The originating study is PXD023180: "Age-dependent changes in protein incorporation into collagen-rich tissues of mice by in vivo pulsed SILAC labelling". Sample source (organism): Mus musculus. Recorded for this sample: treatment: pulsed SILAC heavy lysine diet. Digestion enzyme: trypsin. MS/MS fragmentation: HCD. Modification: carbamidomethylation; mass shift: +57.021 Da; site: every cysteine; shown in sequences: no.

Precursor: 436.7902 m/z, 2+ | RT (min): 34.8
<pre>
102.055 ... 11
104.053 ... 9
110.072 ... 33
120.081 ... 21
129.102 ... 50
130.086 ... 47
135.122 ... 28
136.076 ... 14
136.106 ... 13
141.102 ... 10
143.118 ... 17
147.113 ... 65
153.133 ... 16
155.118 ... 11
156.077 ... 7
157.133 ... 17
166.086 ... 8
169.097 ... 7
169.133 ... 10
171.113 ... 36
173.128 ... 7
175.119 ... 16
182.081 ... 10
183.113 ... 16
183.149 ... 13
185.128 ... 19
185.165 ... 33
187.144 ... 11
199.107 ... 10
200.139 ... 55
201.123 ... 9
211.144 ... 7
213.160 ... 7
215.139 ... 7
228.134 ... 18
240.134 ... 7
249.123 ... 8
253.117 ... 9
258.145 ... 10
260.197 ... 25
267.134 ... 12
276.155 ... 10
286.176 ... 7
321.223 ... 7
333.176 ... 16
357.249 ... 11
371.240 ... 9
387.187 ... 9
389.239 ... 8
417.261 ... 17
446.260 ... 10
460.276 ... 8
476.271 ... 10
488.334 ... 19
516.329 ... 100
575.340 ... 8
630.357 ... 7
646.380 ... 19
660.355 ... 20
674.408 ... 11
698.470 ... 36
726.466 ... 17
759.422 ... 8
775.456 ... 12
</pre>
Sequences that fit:
1. RLFVPIK (about even)
2. RIFVPIK (about even)
Measured neutral mass: 871.566 Da
Peak identities under the best match:
<pre>
102.055 ... 11 "?"
104.053 ... 9 "?"
110.072 ... 33 "?"
120.081 ... 21 "F immonium"
129.102 ... 50 "y1-H2O+"
130.086 ... 47 "y1-NH3+"
135.122 ... 28 "?"
136.076 ... 14 "?"
136.106 ... 13 "?"
141.102 ... 10 "?"
143.118 ... 17 "?"
147.113 ... 65 "y1+"
153.133 ... 16 "?"
155.118 ... 11 "?"
156.077 ... 7 "?"
157.133 ... 17 "?"
166.086 ... 8 "?"
169.097 ... 7 "?"
169.133 ... 10 "?"
171.113 ... 36 "?"
173.128 ... 7 "?"
175.119 ... 16 "?"
182.081 ... 10 "?"
183.113 ... 16 "?"
183.149 ... 13 "?"
185.128 ... 19 "?"
185.165 ... 33 "?"
187.144 ... 11 "?"
199.107 ... 10 "?"
200.139 ... 55 "?"
201.123 ... 9 "?"
211.144 ... 7 "?"
213.160 ... 7 "?"
215.139 ... 7 "?"
228.134 ... 18 "?"
240.134 ... 7 "?"
249.123 ... 8 "?"
253.117 ... 9 "?"
258.145 ... 10 "?"
260.197 ... 25 "y2+"
267.134 ... 12 "?"
276.155 ... 10 "?"
286.176 ... 7 "?"
321.223 ... 7 "?"
333.176 ... 16 "?"
357.249 ... 11 "y3+"
371.240 ... 9 "?"
387.187 ... 9 "?"
389.239 ... 8 "?"
417.261 ... 17 "b3+"
446.260 ... 10 "?"
460.276 ... 8 "?"
476.271 ... 10 "?"
488.334 ... 19 "a4+"
516.329 ... 100 "b4+"
575.340 ... 8 "?"
630.357 ... 7 "?"
646.380 ... 19 "?"
660.355 ... 20 "?"
674.408 ... 11 "?"
698.470 ... 36 "a6+"
726.466 ... 17 "b6+"
759.422 ... 8 "?"
775.456 ... 12 "?"
</pre>